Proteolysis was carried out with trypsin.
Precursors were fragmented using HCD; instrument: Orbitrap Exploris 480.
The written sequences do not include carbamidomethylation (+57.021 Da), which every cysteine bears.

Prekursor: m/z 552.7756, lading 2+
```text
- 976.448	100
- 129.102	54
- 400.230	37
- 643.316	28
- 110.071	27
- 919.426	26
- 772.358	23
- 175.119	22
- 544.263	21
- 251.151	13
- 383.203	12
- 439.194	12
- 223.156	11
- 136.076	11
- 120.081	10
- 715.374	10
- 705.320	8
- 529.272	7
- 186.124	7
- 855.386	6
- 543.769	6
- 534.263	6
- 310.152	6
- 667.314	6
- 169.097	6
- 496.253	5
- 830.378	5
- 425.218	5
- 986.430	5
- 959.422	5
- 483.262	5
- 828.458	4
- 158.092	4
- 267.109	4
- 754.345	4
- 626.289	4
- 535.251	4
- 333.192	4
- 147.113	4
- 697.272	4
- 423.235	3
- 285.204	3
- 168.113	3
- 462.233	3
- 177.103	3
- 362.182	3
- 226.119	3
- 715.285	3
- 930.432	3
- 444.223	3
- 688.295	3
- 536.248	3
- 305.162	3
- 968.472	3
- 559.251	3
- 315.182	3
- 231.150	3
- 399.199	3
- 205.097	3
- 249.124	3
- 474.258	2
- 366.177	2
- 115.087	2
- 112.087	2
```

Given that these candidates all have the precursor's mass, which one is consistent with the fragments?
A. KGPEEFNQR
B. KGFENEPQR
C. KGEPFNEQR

Option B.

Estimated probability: 99%
Peak assignments: 112.087: imm R-NH3, 120.081: imm F, 158.092: y1-NH3, 168.113: b2-H2O, 169.097: b2-NH3, 175.119: y1, 177.103: int(GF-CO), 186.124: b2, 205.097: int(GF), 226.119: int(PQ), 315.182: b3-H2O, 333.192: b3, 383.203: y3-NH3, 400.230: y3, 444.223: b4-H2O, 462.233: b4, 529.272: y4, 543.769: p-H2O++, 544.263: p-NH3++, 559.251: b5-NH3, 626.289: y5-NH3, 643.316: y5, 688.295: b6-NH3, 705.320: b6, 754.345: y6-H2O, 772.358: y6, 919.426: y7, 930.432: b8, 959.422: y8-NH3, 976.448: y8